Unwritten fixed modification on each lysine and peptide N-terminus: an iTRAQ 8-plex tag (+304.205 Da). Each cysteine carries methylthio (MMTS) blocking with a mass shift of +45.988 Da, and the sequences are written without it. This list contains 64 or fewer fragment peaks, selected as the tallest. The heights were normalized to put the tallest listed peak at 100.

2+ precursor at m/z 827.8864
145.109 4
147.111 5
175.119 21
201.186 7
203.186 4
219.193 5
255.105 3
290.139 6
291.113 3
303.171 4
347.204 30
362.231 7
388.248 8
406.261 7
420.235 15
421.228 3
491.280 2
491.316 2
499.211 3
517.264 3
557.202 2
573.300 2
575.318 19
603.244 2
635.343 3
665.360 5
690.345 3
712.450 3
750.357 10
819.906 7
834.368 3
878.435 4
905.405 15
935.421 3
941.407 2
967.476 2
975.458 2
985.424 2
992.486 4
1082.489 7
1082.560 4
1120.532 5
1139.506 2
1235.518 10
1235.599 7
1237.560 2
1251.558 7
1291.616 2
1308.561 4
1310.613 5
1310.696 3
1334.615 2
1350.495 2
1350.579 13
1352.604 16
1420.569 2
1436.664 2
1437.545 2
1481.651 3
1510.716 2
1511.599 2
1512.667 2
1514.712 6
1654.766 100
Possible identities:
1) DSQDAGGFGPEDR - 0.99
Calculated monoisotopic mass: 1653.7537 Da; Matched intensity: 22%; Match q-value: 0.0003; Taxon: Homo sapiens; Neutral mass: 1653.758 Da
Ion assignments:
mz,ion
175.119,y1
290.139,y2
834.368,y8
905.405,y9
1235.518,y12
420.235,b1
635.343,b3
750.357,b4
935.421,b7
1082.489,b8
1139.506,b9
499.211,y4-NH3

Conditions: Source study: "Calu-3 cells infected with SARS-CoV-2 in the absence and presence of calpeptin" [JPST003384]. Species of origin: Homo sapiens. Sample conditions: strain: Calu-3; material: cells. The proteins were cleaved with trypsin. Note that the instrument was TripleTOF 5600.